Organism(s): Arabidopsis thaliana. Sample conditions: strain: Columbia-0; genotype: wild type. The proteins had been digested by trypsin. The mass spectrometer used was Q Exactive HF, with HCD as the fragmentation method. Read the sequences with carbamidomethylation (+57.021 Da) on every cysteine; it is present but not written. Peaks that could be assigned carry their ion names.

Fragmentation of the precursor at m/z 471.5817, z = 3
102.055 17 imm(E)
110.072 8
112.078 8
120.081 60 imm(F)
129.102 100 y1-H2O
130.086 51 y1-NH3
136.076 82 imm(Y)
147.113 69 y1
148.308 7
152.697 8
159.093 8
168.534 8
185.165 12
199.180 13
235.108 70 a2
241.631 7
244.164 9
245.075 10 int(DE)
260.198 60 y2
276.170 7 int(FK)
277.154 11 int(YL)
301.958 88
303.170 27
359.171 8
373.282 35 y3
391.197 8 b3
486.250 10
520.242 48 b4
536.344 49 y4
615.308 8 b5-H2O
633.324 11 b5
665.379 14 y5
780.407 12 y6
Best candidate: N(+0.98)FKEIDEYLLK
Chance of being right: 0.95
Chemical formula: C66H101N13O21
Precursor error: -0.2 ppm
Share of listed intensity explained: 77%
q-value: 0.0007
Observed mass: 1411.723 Da
Order not shown by the fragments: N1-K3